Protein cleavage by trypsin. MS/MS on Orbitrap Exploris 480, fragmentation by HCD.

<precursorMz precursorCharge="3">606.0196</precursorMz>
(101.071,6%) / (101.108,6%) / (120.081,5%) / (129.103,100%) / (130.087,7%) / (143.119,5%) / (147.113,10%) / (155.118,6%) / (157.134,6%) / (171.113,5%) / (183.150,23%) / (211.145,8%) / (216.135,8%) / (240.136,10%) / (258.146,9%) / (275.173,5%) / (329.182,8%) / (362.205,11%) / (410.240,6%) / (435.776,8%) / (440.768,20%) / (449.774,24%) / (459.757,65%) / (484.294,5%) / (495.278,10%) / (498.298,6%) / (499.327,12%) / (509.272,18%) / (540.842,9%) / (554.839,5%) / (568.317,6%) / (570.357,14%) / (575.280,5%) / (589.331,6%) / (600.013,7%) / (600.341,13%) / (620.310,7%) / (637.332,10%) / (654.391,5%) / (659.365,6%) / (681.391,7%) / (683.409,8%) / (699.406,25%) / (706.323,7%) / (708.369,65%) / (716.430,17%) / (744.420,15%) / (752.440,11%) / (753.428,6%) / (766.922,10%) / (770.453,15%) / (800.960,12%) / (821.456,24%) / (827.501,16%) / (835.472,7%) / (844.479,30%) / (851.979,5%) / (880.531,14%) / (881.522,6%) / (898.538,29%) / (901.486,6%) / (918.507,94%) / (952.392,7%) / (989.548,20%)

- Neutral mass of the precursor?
  1815.037 Da = 3 × (m/z − 1.00728).

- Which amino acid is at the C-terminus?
  K (lysine).

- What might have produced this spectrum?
  KSIGLAEKAPIAQFSQK (99%)

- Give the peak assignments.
  129.103: y1-H2O | 918.507: y8 | 459.757: y8(2+) | 708.369: y6 | 844.479: y16(2+) | 898.538: b9 | 699.406: b7 | 449.774: b9(2+) | 821.456: y7 | 183.150: internal PI-CO | 989.548: y9 | 440.768: b9-H2O(2+) | 509.272: y4 | 827.501: b8 | 744.420: y14(2+) | 880.531: b9-H2O | 600.341: parent-NH3(3+) | 499.327: b5 | 800.960: y15(2+) | 362.205: y3 | 637.332: y5 | 147.113: y1 | 495.278: y9(2+) | 258.146: y2-NH3 | 211.145: internal PI | 329.182: internal AEK | 216.135: b2 | 620.310: y5-NH3 | 600.013: parent-H2O(3+) | 681.391: b7-H2O | 835.472: b16(2+) | 130.087: y1-NH3 | 498.298: b10(2+) | 659.365: y12(2+) | 901.486: y8-NH3 | 101.108: a1 | 410.240: internal PIAQ | 101.071: immonium Q | 654.391: b13(2+) | 143.119: internal IG-CO | 171.113: internal IG | 120.081: immonium F | 554.839: b11(2+) | 275.173: y2

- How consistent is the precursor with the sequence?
  The theoretical m/z is 606.0158, which gives an error of +6.3 ppm.

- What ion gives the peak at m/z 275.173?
  For m/z 275.173, the assignment is y2: the last 2 residues (QK), charge 1+.